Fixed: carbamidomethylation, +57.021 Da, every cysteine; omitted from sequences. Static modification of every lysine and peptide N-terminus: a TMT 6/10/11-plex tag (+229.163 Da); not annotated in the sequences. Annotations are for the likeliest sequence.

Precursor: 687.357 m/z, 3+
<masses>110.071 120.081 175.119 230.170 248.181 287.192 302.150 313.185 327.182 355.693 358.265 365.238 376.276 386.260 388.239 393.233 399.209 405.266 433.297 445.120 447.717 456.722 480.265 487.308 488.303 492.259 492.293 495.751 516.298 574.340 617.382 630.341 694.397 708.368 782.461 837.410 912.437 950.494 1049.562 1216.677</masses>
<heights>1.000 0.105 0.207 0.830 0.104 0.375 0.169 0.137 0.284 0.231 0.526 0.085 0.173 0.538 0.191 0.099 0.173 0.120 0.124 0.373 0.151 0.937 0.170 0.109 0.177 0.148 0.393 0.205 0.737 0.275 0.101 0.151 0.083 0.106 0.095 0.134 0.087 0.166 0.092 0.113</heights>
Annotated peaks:
110.071	Imm-H
120.081	Imm-F
175.119	y1
230.170	cleaved tag
327.182	b4++
355.693	b5++
388.239	b2
399.209	b6++
447.717	b7-H2O++
456.722	b7++
488.303	a3
492.293	y4
516.298	b3
708.368	y6
837.410	y7
912.437	b7
950.494	y8
1049.562	y9
Sequence: ASQHGSDVVIETDFGLR
Reliability: 99%
PTMs: only the fixed ones
Formula: C86[13C]4H143N24[15N]O30
Intensity explained: 58%
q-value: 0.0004
Source protein: IgGFc-binding protein (FCGBP, Q9Y6R7)
Species: Homo sapiens
Neutral mass: 2059.049 Da
Order taken from the database: A1-S2, T12-D13, F14-L16

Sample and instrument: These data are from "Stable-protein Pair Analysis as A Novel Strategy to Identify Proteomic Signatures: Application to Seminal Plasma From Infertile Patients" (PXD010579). The sample was prepared from Homo sapiens. Cell-free seminal plasma; reduction with TCEP, alkylation with IAA, acetone precipitation, trypsin digestion; TMT 10-plex labelling, C18 clean-up; nano-LC C18 320 min gradient on LTQ-Orbitrap Velos, positive mode, top-50 HCD MS2. Digestion was done with trypsin. Acquired on LTQ Orbitrap Velos with HCD.